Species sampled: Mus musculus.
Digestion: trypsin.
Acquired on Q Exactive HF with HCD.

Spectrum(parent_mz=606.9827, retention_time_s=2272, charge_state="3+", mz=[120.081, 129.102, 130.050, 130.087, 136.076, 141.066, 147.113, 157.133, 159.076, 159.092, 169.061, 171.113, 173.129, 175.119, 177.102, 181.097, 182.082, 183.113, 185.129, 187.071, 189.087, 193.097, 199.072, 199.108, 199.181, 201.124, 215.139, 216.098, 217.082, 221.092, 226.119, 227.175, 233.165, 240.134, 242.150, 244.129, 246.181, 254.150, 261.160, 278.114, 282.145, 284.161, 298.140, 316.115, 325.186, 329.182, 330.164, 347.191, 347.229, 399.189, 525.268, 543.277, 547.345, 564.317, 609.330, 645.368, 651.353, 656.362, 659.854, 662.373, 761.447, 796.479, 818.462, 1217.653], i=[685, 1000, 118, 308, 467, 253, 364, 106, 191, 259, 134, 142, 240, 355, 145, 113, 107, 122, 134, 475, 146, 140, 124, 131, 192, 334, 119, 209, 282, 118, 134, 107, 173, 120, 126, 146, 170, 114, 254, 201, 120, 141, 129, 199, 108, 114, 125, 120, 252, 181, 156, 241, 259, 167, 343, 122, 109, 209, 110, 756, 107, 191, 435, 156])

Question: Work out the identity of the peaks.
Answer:
129.10	y1-H2O
662.37	y6
187.07	b2
818.46	y8
147.11	y1
130.09	y1-NH3
547.35	y5
347.23	y3
543.28	b5
656.36	b6
316.12	int(EEG)
159.08	a2
246.18	y2
525.27	b5-H2O
169.06	b2-H2O
330.16	int(ISE)
761.45	y7

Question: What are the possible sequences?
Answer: ADDKLISEEGVDSLTVK
Probability: 99%
Alternatives: n/a